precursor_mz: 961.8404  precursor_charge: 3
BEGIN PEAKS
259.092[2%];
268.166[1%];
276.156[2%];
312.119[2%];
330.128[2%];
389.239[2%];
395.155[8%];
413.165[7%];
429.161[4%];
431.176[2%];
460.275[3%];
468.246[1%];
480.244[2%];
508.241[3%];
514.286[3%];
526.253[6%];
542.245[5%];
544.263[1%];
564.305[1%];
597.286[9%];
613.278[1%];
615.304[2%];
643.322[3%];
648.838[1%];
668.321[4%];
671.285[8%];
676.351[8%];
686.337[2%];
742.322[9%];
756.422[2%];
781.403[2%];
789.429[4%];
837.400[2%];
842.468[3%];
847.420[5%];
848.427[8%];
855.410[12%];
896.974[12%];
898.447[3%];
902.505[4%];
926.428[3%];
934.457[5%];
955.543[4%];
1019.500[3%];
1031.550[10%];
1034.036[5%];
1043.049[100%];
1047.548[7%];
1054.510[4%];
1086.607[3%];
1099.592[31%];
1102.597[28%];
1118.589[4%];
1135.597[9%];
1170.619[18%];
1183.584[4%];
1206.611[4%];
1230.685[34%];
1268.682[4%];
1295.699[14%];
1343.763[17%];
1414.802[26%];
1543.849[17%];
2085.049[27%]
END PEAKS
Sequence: EEATLAALPSDELEALKAEIISEAIEK, 99%
Modifications: none
Chemical formula: C126H211N29O47
Theoretical neutral mass: 2882.5012 Da
Mass error: -0.6 ppm
Explained intensity: 71%
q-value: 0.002
Assigned peaks:
259.092	b_2
276.156	y_2
312.119	b_3-18
330.128	b_3
389.239	y_3
413.165	b_4-18
429.161	PSDE internal
431.176	b_4
460.275	y_4
526.253	b_5-18
542.245	PSDEL internal
544.263	b_5
597.286	b_6-18
615.304	b_6
668.321	b_7-18
671.285	PSDELE internal
676.351	y_6
686.337	b_7
781.403	b_8-18
789.429	y_7
902.505	y_8
1031.550	y_9
1034.036	y_19-18^2+
1043.049	y_19^2+
1099.592	y_20^2+
1102.597	y_10
1170.619	y_22^2+
1230.685	y_11
1268.682	y_24-18^2+
1295.699	b_25-18^2+
1343.763	y_12
1414.802	y_13
1543.849	y_14

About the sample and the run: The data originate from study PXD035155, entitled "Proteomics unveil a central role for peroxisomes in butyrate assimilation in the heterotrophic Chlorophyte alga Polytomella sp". The sample was obtained from Polytomella sp. SAG 198.80. Experimental condition: strain: SAG 198.80; material: cells; medium: HAP medium with acetate (1 gC/L); time: exponential growth phase. Protease used: trypsin. Acquired on Q Exactive HF.